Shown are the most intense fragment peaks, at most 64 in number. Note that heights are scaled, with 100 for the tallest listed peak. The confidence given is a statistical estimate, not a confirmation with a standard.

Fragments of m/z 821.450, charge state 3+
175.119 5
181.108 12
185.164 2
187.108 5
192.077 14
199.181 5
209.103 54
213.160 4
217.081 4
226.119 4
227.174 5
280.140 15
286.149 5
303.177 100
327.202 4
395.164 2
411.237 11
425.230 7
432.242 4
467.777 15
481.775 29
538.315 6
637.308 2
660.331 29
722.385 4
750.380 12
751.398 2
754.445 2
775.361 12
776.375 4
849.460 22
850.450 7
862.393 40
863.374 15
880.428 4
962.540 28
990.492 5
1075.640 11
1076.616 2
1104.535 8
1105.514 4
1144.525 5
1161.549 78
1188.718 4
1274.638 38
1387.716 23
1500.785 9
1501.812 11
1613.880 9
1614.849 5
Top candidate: AHADKNIVIILIGNKSDLEDQR
Match probability: 0.99
Other contenders: none
Elemental formula: C106H180N32O35
Bond coverage: 17 of 21
Annotated peaks: 175.119 is y1 +R; 303.177 is y2 +Q; 660.331 is y5 +LED; 775.361 is y6 +D; 862.393 is y7 +S; 990.492 is y8 +K; 1104.535 is y9 +N; 1161.549 is y10 +G; 1274.638 is y11 +I; 1387.716 is y12 +L; 1500.785 is y13 +I; 1613.880 is y14 +I; 209.103 is b2 +AH; 280.140 is b3 +A; 395.164 is b4 +D; 637.308 is b6 +KN; 750.380 is b7 +I; 849.460 is b8 +V; 425.230 is b8^2; 962.540 is b9 +I; 481.775 is b9^2; 1075.640 is b10 +I; 538.315 is b10^2; 1188.718 is b11 +L; 286.149 is y2-NH3; 1144.525 is y10-NH3; 181.108 is a2; 185.164 is internal IV-CO; 199.181 is internal II-CO; 213.160 is internal IV; 227.174 is internal II; 327.202 is internal NIV

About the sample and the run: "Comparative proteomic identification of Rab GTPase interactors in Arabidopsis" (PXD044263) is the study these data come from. The sample was obtained from Arabidopsis thaliana. Conditions of this sample: strain: Col-0; material: roots; treatment: naphthyl acetic acid; dose: 5 µM; time: 3 days after treatment (17 days growth); medium: 0.3x Murashige and Skoog, 1% sucrose, liquid; extract: anti-GFP co-immunoprecipitation of crosslinked microsomes. Digestion: trypsin. Instrument: Q Exactive.